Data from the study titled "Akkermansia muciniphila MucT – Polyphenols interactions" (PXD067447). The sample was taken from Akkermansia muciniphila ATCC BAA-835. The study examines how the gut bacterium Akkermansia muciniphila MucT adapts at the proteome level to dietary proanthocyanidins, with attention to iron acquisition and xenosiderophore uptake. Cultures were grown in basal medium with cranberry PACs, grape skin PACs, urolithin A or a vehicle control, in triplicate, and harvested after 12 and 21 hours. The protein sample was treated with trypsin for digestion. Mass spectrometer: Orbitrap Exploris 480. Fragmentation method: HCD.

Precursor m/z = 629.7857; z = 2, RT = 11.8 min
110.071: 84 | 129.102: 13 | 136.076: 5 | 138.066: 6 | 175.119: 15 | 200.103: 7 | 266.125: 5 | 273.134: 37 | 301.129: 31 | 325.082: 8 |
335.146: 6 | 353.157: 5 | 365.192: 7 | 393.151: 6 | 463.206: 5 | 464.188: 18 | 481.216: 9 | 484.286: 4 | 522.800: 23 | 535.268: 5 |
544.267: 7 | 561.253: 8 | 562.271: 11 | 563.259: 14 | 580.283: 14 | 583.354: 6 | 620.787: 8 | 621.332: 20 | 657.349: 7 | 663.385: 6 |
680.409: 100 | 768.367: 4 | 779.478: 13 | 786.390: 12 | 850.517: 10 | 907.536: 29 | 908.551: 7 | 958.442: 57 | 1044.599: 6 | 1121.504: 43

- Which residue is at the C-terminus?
  R = arginine.

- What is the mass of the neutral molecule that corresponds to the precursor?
  1257.557 Da, the result of (m/z minus 1.00728) times 2.

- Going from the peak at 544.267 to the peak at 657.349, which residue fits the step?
  The interval measures 113.082 and matches leucine or isoleucine (L/I), residue mass 113.084.

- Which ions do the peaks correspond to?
  175.12 y1+ +R, 544.27 y4+ +HTM, 657.35 y5+ +L, 786.39 y6+ +E, 958.44 y8+ +GD, 1121.50 y9+ +Y, 561.25 y9++, 301.13 b2+ +HY, 273.13 a2+, 110.07 Imm-H, 136.08 Imm-Y

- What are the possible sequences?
  HYGDELHTMR
ID confidence: near certain
Next best: none in contention

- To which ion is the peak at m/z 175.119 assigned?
  m/z 175.119 represents y1+, namely the last residue (R), charge 1+.

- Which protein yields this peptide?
  tRNA-dihydrouridine synthase (Amuc_1587, B2ULM0), residues 281 to 290.

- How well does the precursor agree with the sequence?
  The calculated m/z equals 629.7853; accordingly, the error equals +0.6 ppm.